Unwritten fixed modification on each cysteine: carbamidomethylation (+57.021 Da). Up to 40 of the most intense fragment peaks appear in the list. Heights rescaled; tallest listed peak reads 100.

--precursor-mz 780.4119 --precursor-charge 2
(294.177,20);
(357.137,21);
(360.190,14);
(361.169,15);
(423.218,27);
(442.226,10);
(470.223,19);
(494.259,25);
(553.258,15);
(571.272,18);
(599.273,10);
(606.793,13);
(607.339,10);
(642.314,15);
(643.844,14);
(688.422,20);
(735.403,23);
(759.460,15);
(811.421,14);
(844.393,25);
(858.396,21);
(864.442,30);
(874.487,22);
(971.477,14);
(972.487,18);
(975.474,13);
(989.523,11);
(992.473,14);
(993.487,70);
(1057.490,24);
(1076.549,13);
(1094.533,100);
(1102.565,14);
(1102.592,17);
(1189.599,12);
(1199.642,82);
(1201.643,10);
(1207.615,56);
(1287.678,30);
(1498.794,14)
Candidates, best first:
- TTASPLDDAVLSELK - 99%
Calculated monoisotopic mass: 1558.8090 Da
Precursor error: +0.1 ppm
Explained intensity: 24%
Taxon: Mus musculus
Observed mass: 1558.809 Da
Cleavage: one end was not made by the enzyme
Fragment matches:
ion	m/z
y11	1199.642
y8	874.487
y6	688.422
y9-17	972.487
y10	1102.592
b4	361.169
y7	759.460
y12^2+	643.844
b10	971.477
y9	989.523

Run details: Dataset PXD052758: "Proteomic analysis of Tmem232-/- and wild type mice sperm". Derived from Mus musculus. Recorded for this sample: material: sperm from caudal epididymis; time: 8 weeks old; multiplexed genotypes: Tmem232 knockout and wild type. The protein sample was treated with trypsin for digestion. Data were collected on timsTOF Pro. Peaks come from MaxQuant's processed lists, in which most multiply charged fragments are given as 1+.